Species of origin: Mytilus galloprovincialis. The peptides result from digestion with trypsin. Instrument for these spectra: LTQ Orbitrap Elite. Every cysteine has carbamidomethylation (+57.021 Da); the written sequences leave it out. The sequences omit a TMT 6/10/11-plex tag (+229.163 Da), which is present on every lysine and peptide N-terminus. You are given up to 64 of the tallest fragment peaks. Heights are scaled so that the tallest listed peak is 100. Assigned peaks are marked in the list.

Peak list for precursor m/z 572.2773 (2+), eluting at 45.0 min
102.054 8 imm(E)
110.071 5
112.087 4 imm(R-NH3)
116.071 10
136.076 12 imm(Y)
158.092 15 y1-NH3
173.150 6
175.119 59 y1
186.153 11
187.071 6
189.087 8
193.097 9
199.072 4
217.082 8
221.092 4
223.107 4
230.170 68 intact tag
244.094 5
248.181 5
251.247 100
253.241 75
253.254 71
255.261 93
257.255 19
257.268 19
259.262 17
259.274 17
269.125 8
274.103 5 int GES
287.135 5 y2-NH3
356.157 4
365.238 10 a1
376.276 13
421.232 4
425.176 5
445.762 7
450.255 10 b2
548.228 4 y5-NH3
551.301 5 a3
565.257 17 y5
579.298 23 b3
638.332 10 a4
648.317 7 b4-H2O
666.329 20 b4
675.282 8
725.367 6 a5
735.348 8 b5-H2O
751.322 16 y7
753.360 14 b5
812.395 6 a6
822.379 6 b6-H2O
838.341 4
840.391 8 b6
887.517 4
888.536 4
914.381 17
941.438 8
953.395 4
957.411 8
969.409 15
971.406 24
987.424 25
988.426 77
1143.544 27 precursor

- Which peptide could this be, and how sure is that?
  YGESSSER 99%

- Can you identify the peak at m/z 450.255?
  m/z 450.255 is assigned as b2, that is, the first 2 residues (YG), charge 1+.

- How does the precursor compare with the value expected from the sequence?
  The m/z should be 572.2776 in theory, so the error is -0.5 ppm.

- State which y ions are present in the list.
  y1, y5 and y7.

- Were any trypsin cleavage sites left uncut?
  Missed cleavages: none.